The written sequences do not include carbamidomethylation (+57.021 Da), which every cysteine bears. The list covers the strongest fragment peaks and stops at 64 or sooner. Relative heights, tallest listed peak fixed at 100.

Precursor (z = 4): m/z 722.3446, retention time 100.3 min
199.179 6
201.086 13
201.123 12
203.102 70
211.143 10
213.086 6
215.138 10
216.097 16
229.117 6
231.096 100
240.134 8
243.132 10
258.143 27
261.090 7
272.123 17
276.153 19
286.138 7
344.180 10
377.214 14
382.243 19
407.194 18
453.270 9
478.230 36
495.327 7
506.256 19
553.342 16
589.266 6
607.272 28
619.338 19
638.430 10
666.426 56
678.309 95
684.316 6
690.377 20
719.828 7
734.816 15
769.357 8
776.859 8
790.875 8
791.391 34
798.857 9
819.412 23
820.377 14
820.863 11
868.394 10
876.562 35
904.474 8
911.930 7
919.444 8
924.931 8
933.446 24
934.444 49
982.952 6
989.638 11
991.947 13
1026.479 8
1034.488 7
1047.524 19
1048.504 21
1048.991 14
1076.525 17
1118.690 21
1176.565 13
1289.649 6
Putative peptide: TEISQVGTISANNDKTIGDLIAEAMEK, carrying a calcium ion in place of two protons (+37.947 Da) at an undetermined site [0.40]; something unlisted [0.60]
Observed mass: 2885.349 Da
Matched peaks: 201.086 -> AE internal, 201.123 -> IS internal, 203.102 -> a2, 213.086 -> b2-H2O, 215.138 -> TI internal, 216.097 -> SQ internal, 229.117 -> DL internal, 231.096 -> b2, 243.132 -> EI internal, 258.143 -> y2-H2O, 261.090 -> ME internal, 272.123 -> AEA internal, 276.153 -> y2, 286.138 -> IGD internal, 344.180 -> b3, 407.194 -> y3, 478.230 -> y4, 589.266 -> y5-H2O, 607.272 -> y5, 678.309 -> y6, 791.391 -> y7, 798.857 -> b15^2, 904.474 -> y8, 991.947 -> b19^2, 1076.525 -> y10

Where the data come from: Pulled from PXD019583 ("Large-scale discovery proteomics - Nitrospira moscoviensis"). The sample was obtained from Nitrospira moscoviensis. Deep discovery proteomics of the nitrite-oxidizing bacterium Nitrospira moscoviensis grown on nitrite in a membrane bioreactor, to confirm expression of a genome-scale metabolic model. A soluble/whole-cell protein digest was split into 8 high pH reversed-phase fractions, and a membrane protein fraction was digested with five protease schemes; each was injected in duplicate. Conditions of this sample: run type: fraction series; strain: M-1; genome: NZ_CP011801.1; material: cells; medium: NOB mineral salts medium with nitrite; setting: membrane bioreactor, steady state; extract: soluble protein fraction, high pH reversed-phase fractionated; fraction: high pH fraction 6. Proteins were cut into peptides with trypsin. Mass spectrometer: Q Exactive.